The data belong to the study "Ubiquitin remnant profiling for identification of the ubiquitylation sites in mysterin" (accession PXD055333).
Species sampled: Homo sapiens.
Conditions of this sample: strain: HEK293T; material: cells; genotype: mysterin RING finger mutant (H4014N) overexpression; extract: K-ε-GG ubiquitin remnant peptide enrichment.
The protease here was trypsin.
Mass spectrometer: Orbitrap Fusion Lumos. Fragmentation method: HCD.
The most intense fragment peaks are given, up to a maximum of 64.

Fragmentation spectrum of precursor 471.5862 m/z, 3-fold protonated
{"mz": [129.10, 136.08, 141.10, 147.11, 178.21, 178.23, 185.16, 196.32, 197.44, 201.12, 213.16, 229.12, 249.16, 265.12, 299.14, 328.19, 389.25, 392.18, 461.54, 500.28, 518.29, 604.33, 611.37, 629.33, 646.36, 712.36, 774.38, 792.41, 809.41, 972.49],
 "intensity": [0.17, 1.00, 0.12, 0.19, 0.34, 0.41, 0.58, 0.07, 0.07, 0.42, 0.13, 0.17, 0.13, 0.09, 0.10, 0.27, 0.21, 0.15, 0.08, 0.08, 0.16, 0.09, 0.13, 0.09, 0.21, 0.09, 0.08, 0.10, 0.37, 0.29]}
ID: LVDLYYQEK(+114.04)K
Assignment confidence: 99%
Chemical formula: C65H101N15O20
Calculated monoisotopic mass: 1411.7347 Da
Error: +1.4 ppm
Matched intensity: 72%
Protein match: Superkiller complex protein 3 (SKIC3, Q6PGP7)
Location: 122-131
Observed mass: 1411.737 Da
Peaks accounted for: 129.10 -> y1-H2O, 136.08 -> immonium Y, 147.11 -> y1, 185.16 -> a2, 201.12 -> int. DL-CO, 213.16 -> b2, 229.12 -> int. DL, 328.19 -> b3, 389.25 -> y2, 392.18 -> int. DLY, 500.28 -> y3-H2O, 518.29 -> y3, 604.33 -> b5, 629.33 -> y4-NH3, 646.36 -> y4, 809.41 -> y5, 972.49 -> y6